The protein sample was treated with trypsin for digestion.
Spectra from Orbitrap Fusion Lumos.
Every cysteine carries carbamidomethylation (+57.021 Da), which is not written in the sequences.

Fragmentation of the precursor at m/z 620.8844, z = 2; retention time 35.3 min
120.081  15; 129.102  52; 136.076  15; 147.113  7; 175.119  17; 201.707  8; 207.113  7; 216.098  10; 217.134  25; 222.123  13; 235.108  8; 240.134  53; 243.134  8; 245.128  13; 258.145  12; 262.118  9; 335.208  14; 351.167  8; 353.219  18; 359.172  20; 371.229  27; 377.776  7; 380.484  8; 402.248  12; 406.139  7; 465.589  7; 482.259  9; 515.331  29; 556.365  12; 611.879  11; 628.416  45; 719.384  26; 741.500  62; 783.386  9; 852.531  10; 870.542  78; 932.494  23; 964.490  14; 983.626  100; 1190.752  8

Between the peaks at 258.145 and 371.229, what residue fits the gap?
The residue mass of leucine or isoleucine (L/I) is 113.084, which matches the gap of 113.084.

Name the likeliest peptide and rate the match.
- EKLELLLQVR 0.99

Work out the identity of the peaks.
[(175.119, "y1"), (402.248, "y3"), (515.331, "y4"), (628.416, "y5"), (741.500, "y6"), (870.542, "y7"), (983.626, "y8"), (556.365, "y9^2"), (258.145, "b2"), (371.229, "b3"), (852.531, "y7-18"), (240.134, "b2-18"), (353.219, "b3-18"), (482.259, "b4-18"), (611.879, "precursor-18^2"), (243.134, "internal LE")]

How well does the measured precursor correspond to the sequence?
Calculation gives m/z 620.8848, hence an error of -0.7 ppm.

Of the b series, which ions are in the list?
b2 and b3.